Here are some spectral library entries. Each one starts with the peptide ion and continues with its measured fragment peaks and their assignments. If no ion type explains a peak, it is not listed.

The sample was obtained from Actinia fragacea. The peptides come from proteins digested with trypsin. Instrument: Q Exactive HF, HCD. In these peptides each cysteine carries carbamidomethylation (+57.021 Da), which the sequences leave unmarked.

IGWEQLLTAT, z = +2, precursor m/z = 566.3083
(101.071, 11.0) imm. Q,
(102.056, 26.0) y1-H2O,
(120.066, 100.0) y1,
(143.118, 22.8) a2,
(159.092, 68.5) imm. W,
(171.113, 21.8) b2,
(173.092, 96.0) y2-H2O,
(191.103, 44.9) y2,
(197.129, 16.8) LT-H2O internal,
(215.139, 12.7) LT internal,
(216.114, 8.4) GW-CO internal,
(242.150, 9.9) QL internal,
(244.108, 28.4) GW internal,
(258.109, 15.6) EQ internal,
(274.140, 42.3) y3-H2O,
(292.151, 10.7) y3,
(316.130, 11.1) WE internal,
(353.182, 14.4) EQL-H2O internal,
(355.233, 8.7) QLL internal,
(357.194, 10.4) b3,
(371.192, 15.7) EQL internal,
(373.151, 13.2) GWE internal,
(444.188, 15.0) WEQ internal,
(486.235, 15.8) b4,
(501.208, 9.8) GWEQ internal,
(614.293, 45.1) b5,
(699.383, 11.4) a6,
(710.353, 11.8) b6-NH3,
(727.376, 39.1) b6
Conf.: confident, 99%

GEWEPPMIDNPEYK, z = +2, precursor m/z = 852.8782
(129.102, 12.7) y1-H2O,
(136.075, 7.7) imm. Y,
(147.112, 11.3) y1,
(159.075, 6.3) a2,
(159.091, 100.0) imm. W,
(187.070, 13.5) b2,
(227.102, 9.8) EP internal,
(288.133, 7.3) EW-CO internal,
(292.164, 8.5) y2-H2O,
(310.174, 19.4) y2,
(316.128, 20.4) EW internal,
(373.148, 24.4) b3,
(474.197, 7.0) a4,
(502.190, 13.7) b4,
(536.268, 18.0) y4,
(553.758, 13.5) y9 2+,
(554.261, 24.9) PPMID internal,
(602.285, 85.4) y10 2+,
(650.312, 17.2) y5,
(668.301, 17.2) PPMIDN internal,
(765.333, 9.5) y6,
(878.427, 8.9) y7,
(1009.458, 12.5) y8,
(1106.512, 31.3) y9,
(1203.564, 94.8) y10
Conf.: confident, 99%